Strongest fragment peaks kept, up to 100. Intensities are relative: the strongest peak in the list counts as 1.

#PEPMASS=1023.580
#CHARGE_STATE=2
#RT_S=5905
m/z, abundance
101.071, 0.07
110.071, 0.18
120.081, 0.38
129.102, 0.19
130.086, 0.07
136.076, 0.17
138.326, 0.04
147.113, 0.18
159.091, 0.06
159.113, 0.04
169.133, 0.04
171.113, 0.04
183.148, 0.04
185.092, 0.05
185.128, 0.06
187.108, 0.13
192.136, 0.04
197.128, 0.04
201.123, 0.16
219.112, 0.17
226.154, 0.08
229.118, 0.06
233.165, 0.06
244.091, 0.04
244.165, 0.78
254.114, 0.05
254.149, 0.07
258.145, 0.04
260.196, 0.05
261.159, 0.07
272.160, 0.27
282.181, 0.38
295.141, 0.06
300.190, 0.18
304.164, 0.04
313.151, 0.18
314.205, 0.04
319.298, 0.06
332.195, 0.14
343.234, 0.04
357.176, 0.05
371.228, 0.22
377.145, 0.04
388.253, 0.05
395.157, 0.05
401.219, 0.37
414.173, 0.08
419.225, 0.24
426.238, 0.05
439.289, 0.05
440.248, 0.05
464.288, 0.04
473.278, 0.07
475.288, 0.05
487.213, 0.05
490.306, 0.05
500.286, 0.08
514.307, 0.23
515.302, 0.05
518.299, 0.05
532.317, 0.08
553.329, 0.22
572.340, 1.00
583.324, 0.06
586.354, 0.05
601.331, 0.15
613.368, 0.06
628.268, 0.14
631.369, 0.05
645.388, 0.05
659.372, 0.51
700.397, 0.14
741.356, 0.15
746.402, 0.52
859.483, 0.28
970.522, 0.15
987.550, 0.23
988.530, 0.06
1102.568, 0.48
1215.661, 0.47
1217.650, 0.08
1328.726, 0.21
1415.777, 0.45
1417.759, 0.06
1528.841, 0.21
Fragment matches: 147.113: y1; 260.196: y2; 388.253: y3; 475.288: y4; 572.340: y5; 659.372: y6; 746.402: y7; 859.483: y8; 987.550: y9; 1102.568: y10; 1215.661: y11; 1328.726: y12; 1415.777: y13; 1528.841: y14; 187.108: b2; 300.190: b3; 371.228: b4; 518.299: b5; 631.369: b6; 129.102: y1-H2O; 130.086: y1-NH3; 970.522: y9-NH3; 282.181: b3-H2O; 500.286: b5-H2O; 613.368: b6-H2O; 700.397: b7-H2O; 159.113: a2; 343.234: a4; 185.092: int. SP; 185.128: int. LA; 201.123: int. SL; 219.112: int. AF; 229.118: int. LD; 233.165: int. FL-CO; 244.091: int. DQ; 254.149: int. SLA-H2O; 261.159: int. FL; 272.160: int. SLA; 295.141: int. PSQ-H2O; 313.151: int. PSQ; 314.205: int. LSL; 332.195: int. LAF; 357.176: int. LDQ; 419.225: int. SLAF; 101.071: imm Q; 120.081: imm F
Suggested sequence: VSLAFLSLLDQLSSPSQLK [0.99]
Molecular formula: C93H156N22O29
Cleavages seen: 17 of 18
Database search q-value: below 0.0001
Taxon: Drosophila melanogaster

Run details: Derived from Drosophila melanogaster. The proteins had been digested by trypsin. Data were collected with HCD fragmentation on Q Exactive.